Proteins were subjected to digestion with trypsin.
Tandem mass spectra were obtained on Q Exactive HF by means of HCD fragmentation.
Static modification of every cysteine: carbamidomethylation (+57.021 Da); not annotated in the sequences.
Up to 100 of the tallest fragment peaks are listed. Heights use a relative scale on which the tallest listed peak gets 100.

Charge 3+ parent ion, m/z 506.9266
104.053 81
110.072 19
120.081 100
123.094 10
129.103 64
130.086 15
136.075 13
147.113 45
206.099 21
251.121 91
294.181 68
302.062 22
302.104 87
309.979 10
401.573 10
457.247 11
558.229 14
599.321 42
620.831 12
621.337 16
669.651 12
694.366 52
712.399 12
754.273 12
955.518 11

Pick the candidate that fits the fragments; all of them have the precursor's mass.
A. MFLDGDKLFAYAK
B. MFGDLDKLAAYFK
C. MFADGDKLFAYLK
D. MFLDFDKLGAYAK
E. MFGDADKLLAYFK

MFGDLDKLAAYFK, option B. Ion matches (b and y): 6 for A, 8 for B, 3 for C, 3 for D and 5 for E.

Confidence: confident, 99%
Peak annotations: 147.11 [y1]; 294.18 [y2]; 457.25 [y3]; 599.32 [y5]; 712.40 [y6]; 955.52 [y8]; 620.83 [y11 2+]; 694.37 [y12 2+]; 129.10 [y1-H2O]; 130.09 [y1-NH3]; 251.12 [a2]; 104.05 [immonium M]; 120.08 [immonium F]; 136.08 [immonium Y]; 621.34 [y11 2+ isotope]